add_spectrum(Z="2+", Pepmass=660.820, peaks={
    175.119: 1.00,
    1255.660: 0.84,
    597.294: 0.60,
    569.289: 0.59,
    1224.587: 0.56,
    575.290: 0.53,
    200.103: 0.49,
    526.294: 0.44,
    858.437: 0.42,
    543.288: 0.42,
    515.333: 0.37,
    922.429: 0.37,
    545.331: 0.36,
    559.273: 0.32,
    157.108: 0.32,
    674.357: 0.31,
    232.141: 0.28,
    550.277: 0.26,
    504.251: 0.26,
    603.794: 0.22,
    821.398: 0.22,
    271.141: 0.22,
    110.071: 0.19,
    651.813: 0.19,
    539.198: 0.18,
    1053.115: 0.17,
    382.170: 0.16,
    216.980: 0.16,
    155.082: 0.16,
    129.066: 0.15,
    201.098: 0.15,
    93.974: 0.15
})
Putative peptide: AGAAQTM(ox)VASNQR, 99%
Elemental formula: C51H89N19O20S
Bond coverage: 9 of 12
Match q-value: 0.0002
Observed mass: 1319.625 Da
Stretches of unproven order: A1-G2, S10-Q12
Peak annotations: 175.119: y1 +R, 504.251: y4 +SNQ, 575.290: y5 +A, 674.357: y6 +V, 821.398: y7 +M(ox), 922.429: y8 +T, 129.066: b2 +AG, 200.103: b3 +A, 271.141: b4 +A, 157.108: y1-H2O, 382.170: b5-NH3, 651.813: precursor-H2O++

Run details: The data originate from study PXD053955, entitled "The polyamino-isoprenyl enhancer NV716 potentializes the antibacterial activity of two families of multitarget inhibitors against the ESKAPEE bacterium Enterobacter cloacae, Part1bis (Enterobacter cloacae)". organism=Enterobacter cloacae. Sample conditions: strain: ATCC 23355; material: cell lysate; extract: streptavidin enrichment of click-labelled proteins. The peptides come from proteins digested with trypsin. Data were collected on Q Exactive Plus. The software merged each recognised isotope cluster into one peak at charge 1.